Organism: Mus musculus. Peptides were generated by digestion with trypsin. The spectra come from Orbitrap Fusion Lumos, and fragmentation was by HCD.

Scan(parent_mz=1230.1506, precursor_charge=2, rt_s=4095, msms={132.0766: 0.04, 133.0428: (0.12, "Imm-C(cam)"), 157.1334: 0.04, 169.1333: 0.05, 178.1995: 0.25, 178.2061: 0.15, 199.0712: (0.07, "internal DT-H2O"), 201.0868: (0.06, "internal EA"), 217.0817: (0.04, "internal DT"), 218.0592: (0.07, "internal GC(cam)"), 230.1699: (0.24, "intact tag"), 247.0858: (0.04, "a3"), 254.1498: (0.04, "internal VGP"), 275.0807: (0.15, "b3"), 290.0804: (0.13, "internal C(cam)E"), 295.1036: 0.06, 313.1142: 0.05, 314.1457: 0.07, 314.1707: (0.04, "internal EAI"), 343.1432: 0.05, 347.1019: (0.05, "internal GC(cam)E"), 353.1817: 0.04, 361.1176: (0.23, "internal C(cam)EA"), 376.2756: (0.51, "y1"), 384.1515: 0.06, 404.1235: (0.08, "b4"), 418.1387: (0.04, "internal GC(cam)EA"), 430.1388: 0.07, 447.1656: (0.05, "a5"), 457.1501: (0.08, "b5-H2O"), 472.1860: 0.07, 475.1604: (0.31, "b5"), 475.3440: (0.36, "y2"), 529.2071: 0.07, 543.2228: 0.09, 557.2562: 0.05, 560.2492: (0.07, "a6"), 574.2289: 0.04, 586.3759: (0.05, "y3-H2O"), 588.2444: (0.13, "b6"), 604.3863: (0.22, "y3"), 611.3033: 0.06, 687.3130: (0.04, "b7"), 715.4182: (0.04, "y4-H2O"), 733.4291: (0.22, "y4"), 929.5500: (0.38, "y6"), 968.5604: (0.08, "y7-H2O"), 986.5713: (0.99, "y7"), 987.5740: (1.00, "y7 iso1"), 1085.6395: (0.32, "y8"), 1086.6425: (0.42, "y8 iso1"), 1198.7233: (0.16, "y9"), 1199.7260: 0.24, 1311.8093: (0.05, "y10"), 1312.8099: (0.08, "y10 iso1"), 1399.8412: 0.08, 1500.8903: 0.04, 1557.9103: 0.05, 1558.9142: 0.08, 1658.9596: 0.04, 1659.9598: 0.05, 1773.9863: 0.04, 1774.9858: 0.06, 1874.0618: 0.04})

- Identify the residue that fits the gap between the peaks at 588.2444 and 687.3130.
  Delta = 99.0686; match: valine (V) (residue mass 99.0684).

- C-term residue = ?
  Lysine, K.

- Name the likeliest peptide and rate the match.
  GGC(cam)EAIVDTGTSLLVGPVEEVK(tmt) 99%